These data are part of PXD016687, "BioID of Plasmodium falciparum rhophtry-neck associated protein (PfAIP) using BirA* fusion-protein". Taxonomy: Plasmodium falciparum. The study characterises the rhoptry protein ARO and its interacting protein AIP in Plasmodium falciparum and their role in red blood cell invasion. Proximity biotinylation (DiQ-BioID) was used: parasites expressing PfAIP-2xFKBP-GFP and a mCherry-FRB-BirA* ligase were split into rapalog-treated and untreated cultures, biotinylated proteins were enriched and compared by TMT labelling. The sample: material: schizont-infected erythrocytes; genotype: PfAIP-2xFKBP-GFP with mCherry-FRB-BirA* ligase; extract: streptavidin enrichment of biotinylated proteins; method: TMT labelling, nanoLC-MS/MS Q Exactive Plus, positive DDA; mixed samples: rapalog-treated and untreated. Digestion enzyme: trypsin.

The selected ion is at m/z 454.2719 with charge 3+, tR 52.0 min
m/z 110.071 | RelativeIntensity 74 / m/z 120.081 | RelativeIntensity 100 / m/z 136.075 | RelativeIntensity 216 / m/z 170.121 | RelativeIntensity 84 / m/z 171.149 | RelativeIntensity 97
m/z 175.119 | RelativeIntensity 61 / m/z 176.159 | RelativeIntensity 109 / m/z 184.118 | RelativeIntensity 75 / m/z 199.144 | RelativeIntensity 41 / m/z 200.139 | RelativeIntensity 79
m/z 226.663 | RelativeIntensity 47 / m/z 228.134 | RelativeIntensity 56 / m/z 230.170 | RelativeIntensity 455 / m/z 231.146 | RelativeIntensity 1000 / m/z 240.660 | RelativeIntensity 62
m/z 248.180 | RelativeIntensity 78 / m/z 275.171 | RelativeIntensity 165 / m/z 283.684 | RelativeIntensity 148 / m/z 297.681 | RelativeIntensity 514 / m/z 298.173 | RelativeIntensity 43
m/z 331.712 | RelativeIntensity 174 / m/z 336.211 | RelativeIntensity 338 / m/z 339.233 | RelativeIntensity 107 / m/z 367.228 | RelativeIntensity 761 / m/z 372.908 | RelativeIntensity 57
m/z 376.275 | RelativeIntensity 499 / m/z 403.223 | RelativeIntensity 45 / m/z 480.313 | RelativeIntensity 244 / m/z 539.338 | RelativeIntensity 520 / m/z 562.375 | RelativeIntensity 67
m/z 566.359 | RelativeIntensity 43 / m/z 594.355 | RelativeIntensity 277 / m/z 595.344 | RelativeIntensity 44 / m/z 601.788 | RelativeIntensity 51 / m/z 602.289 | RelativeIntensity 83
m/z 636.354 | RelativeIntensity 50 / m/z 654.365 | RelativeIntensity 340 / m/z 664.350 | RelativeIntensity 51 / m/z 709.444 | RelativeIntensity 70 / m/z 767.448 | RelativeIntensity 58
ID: (tmt)-HLNIDYK(tmt) [0.85] / (tmt)-HINIYDK(tmt) [0.15]
More than one peptide fits the precursor and some of the fragments.
Calculated monoisotopic mass: 1359.7916 Da; Share of listed intensity explained: 61%; Backbone bonds with an ion: 6 of 6; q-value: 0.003; Protein: Endoplasmic reticulum chaperone GRP170 (PF3D7_1344200, C0H5H0); Residues: 182-188; Cleavage: one end was not made by the enzyme; Residues the ladder does not order: none
Ions assigned for the leading candidate:
110.071 → H immonium
136.075 → Y immonium
184.118 → b1++
200.139 → LN-CO internal
228.134 → LN internal
230.170 → tag ion
240.660 → b2++
297.681 → b3++
339.233 → a1
367.228 → b1
376.275 → y1
403.223 → b5-NH3++
480.313 → b2
539.338 → y2
566.359 → a3
594.355 → b3
636.354 → y3-H2O
654.365 → y3
767.448 → y4